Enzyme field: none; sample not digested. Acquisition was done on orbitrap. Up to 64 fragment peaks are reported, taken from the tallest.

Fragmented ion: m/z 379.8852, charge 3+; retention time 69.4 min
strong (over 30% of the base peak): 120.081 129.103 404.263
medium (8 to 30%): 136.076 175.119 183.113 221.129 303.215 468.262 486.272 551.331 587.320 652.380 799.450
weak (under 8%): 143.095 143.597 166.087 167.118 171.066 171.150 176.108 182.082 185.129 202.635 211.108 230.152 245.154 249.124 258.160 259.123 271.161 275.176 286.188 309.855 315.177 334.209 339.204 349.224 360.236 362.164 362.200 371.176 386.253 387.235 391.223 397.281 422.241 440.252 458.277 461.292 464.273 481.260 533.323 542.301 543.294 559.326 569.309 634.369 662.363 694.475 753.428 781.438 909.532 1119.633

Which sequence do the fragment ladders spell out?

Since the precursor at m/z 379.8852 has charge 3+, its neutral mass is 1136.634 Da.

y-ion ladder, read starting at the C-terminus, from H2O plus a proton (19.018):
y1 175.119: +156.101 = R
y2 303.215: +128.096 = K
y3 404.263: +101.048 = T
y4 551.331: +147.068 = F
y5 652.380: +101.049 = T
y6 799.450: +147.070 = F
Between the last y ion and the whole peptide (MH+): 338.19 = unidentified residues

We read the b series from the N-terminus, starting from a proton (1.007):
b? 211.108: +210.101 = unidentified residues
b? 339.204: +128.096 = K
b? 486.272: +147.068 = F
b? 587.320: +101.048 = T

Partial sequence: [210.101]KFTFTKR.

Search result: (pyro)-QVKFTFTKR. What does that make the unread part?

210.101 = (pyro)-QV (calculated 210.100)
Whole peptide: calculated 1136.634 Da, measured 1136.634.

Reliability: 99%
Ions assigned: 120.081 [F immonium], 143.597 [y2-NH3++], 175.119 [y1], 183.113 [a2], 202.635 [y3++], 211.108 [b2], 221.129 [internal FT-CO], 230.152 [internal TK], 249.124 [internal FT], 286.188 [y2-NH3], 303.215 [y2], 309.855 [y7+++], 339.204 [b3], 386.253 [y3-H2O], 387.235 [y3-NH3], 391.223 [y6-H2O++], 404.263 [y3], 458.277 [a4], 464.273 [y7++], 468.262 [b4-H2O], 486.272 [b4], 533.323 [y4-H2O], 551.331 [y4], 559.326 [a5], 569.309 [b5-H2O], 587.320 [b5], 634.369 [y5-H2O], 652.380 [y5], 781.438 [y6-H2O], 799.450 [y6], 909.532 [y7-H2O]